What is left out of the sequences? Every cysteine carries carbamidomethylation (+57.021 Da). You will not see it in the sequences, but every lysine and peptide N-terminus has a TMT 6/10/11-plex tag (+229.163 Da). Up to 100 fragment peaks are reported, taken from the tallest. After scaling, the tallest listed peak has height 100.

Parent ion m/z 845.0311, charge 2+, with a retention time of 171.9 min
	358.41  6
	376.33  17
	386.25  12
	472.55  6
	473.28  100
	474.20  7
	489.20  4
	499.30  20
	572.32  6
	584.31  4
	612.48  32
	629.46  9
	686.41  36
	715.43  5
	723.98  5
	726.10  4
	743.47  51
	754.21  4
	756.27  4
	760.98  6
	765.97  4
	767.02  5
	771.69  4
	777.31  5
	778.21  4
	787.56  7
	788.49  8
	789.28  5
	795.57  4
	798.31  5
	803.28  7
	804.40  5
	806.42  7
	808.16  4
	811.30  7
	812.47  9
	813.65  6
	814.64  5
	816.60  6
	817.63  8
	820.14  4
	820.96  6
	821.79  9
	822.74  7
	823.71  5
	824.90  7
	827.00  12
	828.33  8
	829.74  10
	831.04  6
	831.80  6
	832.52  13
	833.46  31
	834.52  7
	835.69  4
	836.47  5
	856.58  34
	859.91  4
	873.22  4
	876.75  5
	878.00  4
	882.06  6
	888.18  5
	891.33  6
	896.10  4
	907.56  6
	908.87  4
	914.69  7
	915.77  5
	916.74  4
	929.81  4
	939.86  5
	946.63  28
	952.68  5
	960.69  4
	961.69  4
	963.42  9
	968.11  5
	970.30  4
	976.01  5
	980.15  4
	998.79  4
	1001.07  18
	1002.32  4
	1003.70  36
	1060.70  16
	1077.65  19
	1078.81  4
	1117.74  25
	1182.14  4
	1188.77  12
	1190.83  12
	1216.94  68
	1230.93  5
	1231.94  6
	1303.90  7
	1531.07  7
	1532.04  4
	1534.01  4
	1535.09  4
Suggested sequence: GVLLMLFGGVPK (prob. 99%)
Precursor error: +0.7 ppm; Bond coverage: 10 of 11; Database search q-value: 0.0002; From protein: DNA replication licensing factor MCM6 (MCM6, Q14566); Residues: 367-378; Measured neutral mass: 1688.048 Da
Matched peaks: 376.33 (y1), 386.25 (b2), 473.28 (y2), 474.20 (y2 iso1), 499.30 (b3), 612.48 (b4), 629.46 (y4), 686.41 (y5), 715.43 (a5), 743.47 (b5), 816.60 (y6-NH3), 833.46 (y6), 834.52 (y6 iso1), 856.58 (b6), 946.63 (y7), 1003.70 (b7), 1060.70 (b8), 1077.65 (y8), 1078.81 (y8 iso1), 1117.74 (b9), 1188.77 (a10), 1190.83 (y9), 1216.94 (b10), 1303.90 (y10)

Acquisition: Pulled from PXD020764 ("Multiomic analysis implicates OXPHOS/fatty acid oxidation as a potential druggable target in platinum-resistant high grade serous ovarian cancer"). This sample is of Homo sapiens origin. Sample conditions: material: cells; health: high grade serous ovarian cancer; extract: acetyl-lysine peptide enrichment (acetylome); multiplexed conditions: cell line pairs (platinum-sensitive and resistant), carboplatin 8 h, 24 h or vehicle, plus bridge channel. The digesting enzyme was trypsin. These are CID spectra acquired on Orbitrap Fusion. Fragments were measured at unit resolution, so match them within 0.5 m/z.